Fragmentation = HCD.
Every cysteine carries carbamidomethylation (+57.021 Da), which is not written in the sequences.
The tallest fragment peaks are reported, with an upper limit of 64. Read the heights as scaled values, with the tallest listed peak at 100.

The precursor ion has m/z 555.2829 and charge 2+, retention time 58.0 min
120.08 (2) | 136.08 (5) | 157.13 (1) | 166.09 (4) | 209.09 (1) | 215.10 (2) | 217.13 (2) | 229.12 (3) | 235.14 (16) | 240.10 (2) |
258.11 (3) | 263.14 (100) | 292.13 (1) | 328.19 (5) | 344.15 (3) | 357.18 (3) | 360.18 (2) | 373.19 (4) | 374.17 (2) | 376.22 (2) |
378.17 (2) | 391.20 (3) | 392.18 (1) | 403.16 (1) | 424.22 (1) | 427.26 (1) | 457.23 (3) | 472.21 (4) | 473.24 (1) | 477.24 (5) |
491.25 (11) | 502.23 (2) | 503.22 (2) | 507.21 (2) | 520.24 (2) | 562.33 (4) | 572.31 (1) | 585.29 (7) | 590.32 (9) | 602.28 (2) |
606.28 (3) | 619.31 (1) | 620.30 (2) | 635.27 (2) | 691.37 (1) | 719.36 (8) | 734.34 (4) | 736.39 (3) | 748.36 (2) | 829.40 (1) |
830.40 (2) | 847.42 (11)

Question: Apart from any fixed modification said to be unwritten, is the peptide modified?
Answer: No, there is none to report.

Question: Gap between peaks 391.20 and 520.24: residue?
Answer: Gap: 129.04 | Match: glutamate (E) | Residue mass: 129.04

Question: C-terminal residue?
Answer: It is phenylalanine (F).

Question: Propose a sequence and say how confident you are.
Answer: YVIDVEQPF 0.99

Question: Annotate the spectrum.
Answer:
- b2, 263.14
- a2, 235.14
- b4, 491.25
- b7, 847.42
- b5, 590.32
- b6, 719.36
- immonium Y, 136.08
- internal VID, 328.19
- y1, 166.09
- y6, 734.34
- internal DVEQ, 472.21
- y3-H2O, 373.19
- a5, 562.33
- y3, 391.20
- internal IDVE, 457.23
- internal VEQ, 357.18
- internal ID, 229.12
- internal EQ, 258.11
- internal DVE, 344.15
- b7-NH3, 830.40
- y5-NH3, 602.28
- b3, 376.22
- immonium F, 120.08
- y4, 520.24
- y4-NH3, 503.22
- y3-NH3, 374.17
- y4-H2O, 502.23
- internal DV, 215.10
- internal EQ-H2O, 240.10
- b7-H2O, 829.40
- y5, 619.31
- internal VIDV, 427.26
- a6, 691.37
- b5-H2O, 572.31
- b4-H2O, 473.24

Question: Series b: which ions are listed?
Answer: b2, b3, b4, b5, b6 and b7.

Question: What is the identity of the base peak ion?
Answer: The peak at m/z 263.14 is the ion b2, which here means the first 2 residues (YV), charge 1+.